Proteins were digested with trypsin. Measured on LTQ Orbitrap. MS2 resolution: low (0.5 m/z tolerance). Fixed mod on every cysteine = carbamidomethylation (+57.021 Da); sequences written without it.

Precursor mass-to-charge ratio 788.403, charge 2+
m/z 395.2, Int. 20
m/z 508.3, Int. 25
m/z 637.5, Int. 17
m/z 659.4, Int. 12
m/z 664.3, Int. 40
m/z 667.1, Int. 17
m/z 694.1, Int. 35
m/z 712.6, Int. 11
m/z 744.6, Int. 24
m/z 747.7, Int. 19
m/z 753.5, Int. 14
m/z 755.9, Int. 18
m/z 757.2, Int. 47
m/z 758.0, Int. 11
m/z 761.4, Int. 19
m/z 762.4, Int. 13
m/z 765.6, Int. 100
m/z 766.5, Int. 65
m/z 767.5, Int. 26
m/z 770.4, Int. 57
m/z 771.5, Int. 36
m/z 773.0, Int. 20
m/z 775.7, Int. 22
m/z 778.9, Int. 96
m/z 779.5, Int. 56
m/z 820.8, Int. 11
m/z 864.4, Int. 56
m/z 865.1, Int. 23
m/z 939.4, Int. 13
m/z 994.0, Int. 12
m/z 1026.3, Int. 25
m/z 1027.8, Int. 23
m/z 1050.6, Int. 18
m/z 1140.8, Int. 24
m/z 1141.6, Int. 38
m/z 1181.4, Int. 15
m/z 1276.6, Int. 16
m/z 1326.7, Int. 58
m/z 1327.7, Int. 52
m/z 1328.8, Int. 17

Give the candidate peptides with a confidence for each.
TFGENYVQELLEK(+6.02) - confident, 99%

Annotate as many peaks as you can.
395.2 is y3, 508.3 is y4, 637.5 is y5, 664.3 is y11 2+, 765.6 is y6, 779.5 is p-H2O 2+, 864.4 is y7, 939.4 is b8, 1141.6 is y9, 1181.4 is b10, 1276.6 is b11-H2O, 1327.7 is y11, 1328.8 is y11 M+1

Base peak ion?
At m/z 765.6: y6, corresponding to the last 6 residues (QELLEK), charge 1+.